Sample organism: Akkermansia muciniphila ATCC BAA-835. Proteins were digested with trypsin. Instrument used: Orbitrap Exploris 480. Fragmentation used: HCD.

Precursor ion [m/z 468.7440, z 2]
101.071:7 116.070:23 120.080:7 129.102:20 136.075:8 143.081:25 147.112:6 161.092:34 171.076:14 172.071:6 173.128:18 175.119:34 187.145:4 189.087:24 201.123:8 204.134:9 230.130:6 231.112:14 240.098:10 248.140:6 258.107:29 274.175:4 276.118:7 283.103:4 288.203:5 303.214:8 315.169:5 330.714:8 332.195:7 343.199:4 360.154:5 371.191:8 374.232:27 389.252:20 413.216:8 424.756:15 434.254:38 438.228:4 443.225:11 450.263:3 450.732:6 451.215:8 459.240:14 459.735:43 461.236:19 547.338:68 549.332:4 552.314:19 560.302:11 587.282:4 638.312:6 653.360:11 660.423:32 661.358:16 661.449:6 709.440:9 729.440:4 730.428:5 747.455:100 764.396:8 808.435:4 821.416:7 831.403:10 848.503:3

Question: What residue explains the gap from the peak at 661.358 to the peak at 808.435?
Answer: Taking the difference yields 147.077, in agreement with phenylalanine (F), residue mass 147.068.

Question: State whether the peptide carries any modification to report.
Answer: Nope.

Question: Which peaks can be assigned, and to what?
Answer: 101.071: a1+, 120.080: immonium F, 129.102: y1-H2O+, 147.112: y1+, 204.134: y2+, 248.140: a2+, 315.169: y3-NH3+, 332.195: y3+, 360.154: b3-NH3+, 443.225: y4-H2O+, 459.735: prec-H2O++, 461.236: y4+, 560.302: y5+, 587.282: b5-H2O+, 661.358: y6+, 808.435: y7+

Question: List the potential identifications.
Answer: QFTVEQGK [near certain]
Looks chimeric with: STSLLMKR/2 at m/z 468.27, with 175.119: y1+, 189.087: b2+, 276.118: b3+, 303.214: y2+, 434.254: y3+, 547.338: y4+, 660.423: y5+, 747.455: y6+, 848.503: y7+